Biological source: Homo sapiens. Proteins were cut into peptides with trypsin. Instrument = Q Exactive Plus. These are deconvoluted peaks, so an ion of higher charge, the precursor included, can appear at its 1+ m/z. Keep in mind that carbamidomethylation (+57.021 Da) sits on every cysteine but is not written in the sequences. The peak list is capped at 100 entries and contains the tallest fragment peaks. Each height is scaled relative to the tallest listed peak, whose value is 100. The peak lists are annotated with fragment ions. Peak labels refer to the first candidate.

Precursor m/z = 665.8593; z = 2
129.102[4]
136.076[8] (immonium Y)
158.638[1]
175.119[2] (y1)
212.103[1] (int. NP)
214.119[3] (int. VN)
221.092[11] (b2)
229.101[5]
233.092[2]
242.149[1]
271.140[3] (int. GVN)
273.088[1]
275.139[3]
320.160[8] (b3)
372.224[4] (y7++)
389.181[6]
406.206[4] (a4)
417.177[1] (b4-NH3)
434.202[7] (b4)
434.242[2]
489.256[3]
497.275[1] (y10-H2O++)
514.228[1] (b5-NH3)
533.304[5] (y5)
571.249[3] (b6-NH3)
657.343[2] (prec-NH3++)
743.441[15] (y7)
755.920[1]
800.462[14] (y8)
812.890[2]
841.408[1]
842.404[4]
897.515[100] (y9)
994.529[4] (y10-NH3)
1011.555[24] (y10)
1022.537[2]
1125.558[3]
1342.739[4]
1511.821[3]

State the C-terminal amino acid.
Arginine, written R.

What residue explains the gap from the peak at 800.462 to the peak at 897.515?
Peak-to-peak difference 97.053; matches proline (P), residue mass 97.053.

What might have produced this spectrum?
YGVNPGPIVGTTR
Estimated probability: 0.99

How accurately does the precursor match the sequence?
0.0 ppm, based on a calculated m/z of 665.8593.

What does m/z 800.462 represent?
The ion at m/z 800.462 is y8, corresponding to the last 8 residues (GPIVGTTR), charge 1+.

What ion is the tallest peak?
m/z 897.515 is due to y9, that is, the last 9 residues (PGPIVGTTR), charge 1+.

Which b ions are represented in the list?
b2, b3 and b4.